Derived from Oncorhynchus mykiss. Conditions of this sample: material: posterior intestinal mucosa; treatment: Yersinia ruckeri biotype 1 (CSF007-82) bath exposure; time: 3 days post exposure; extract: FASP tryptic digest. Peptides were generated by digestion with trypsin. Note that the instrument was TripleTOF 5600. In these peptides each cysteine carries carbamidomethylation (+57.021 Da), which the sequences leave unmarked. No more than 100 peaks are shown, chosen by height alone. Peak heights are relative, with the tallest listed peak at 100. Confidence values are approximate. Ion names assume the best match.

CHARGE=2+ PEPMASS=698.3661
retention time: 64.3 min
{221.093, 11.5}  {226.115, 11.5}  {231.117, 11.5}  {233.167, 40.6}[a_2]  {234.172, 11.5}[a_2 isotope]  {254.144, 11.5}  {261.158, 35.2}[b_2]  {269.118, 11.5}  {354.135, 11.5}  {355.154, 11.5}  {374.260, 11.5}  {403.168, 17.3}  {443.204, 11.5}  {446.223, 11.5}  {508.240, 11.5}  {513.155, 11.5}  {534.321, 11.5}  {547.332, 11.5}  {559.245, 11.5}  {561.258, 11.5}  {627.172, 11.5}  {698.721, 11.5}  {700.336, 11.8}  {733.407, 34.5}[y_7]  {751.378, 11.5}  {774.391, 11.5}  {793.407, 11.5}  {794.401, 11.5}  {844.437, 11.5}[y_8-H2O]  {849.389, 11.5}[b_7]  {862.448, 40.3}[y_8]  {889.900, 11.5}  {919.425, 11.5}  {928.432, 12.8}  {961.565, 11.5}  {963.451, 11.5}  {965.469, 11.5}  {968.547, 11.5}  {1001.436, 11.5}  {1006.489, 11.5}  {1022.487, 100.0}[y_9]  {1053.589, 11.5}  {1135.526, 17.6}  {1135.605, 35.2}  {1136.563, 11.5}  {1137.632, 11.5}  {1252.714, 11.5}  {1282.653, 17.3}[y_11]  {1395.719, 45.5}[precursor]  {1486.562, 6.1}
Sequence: LFICEADLSSIK - 99%
Modifications: only the fixed ones
Molecular formula: C62H102N14O20S
Theoretical neutral mass: 1394.7116 Da
Precursor mass error: +4.4 ppm
Intensity explained: 41%
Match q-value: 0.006
Residues the ladder does not order: A6-D7, L8-K12